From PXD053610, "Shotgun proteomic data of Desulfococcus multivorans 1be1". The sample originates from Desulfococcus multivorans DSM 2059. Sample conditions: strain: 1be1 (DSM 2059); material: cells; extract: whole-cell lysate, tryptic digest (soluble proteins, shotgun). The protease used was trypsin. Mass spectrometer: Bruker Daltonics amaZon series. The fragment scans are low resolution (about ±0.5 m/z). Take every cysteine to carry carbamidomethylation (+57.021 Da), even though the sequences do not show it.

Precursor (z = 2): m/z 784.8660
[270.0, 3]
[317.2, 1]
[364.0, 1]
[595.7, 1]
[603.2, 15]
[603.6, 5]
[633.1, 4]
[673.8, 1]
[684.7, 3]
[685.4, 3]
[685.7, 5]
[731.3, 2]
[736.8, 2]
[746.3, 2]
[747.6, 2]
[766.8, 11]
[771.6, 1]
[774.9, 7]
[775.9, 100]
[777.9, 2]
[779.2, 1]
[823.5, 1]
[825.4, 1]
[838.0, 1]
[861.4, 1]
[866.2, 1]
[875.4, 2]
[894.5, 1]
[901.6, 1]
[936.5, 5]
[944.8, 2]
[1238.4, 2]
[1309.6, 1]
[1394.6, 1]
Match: EAYPGDIFYNHSR
Probability correct: 0.90
Could also be: -
Modified residues: none | Chemical formula: C71H97N19O22 | Calculated mass: 1567.7056 Da | Precursor mass error: +7.6 ppm | Matched intensity: 67% | Backbone bonds with an ion: 5 of 12 | Protein: ATP synthase subunit alpha (atpA, S7UXU7) | Order not fixed by the main ion series: E1-A2, P4-D6, F8-S12
Peak identities: 775.9: p-H2O 2+; 603.2: y10 2+; 936.5: y7; 633.1: b6; 684.7: y11 2+; 746.3: b7; 1394.6: b12